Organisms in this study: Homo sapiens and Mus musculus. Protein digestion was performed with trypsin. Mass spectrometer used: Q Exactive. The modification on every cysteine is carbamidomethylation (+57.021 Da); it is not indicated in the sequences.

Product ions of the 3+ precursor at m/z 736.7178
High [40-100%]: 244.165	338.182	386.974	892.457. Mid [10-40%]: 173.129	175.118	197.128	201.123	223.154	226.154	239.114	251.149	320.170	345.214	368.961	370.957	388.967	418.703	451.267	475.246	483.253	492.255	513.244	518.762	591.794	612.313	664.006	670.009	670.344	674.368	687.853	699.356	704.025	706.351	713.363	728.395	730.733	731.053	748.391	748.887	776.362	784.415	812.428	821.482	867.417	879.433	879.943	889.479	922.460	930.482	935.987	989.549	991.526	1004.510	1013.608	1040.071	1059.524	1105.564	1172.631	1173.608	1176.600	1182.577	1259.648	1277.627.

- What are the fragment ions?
    244.165 y2
  345.214 y3
  674.368 y6
  930.482 y8
  1059.524 y9
  1172.631 y10
  1259.648 y11
  748.391 y13(2+)
  879.433 y15(2+)
  935.987 y16(2+)
  1004.510 y17(2+)
  670.009 y17(3+)
  201.123 b2
  338.182 b3
  451.267 b4
  713.363 b6
  812.428 b7
  475.246 b8(2+)
  518.762 b9(2+)
  226.154 y2-H2O
  784.415 y7-H2O
  320.170 b3-H2O
  867.417 b15-NH3(2+)
  173.129 a2
  731.053 prec-NH3(3+)
  223.154 HL-CO internal
  239.114 TH internal
  251.149 HL internal
  513.244 HLFD internal
  670.344 y17(3+) isotope
  748.887 y13(2+) isotope

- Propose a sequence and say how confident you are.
  VTHLFDVHSLEQQSEITPK
P(correct): 99%
Other contenders: n/a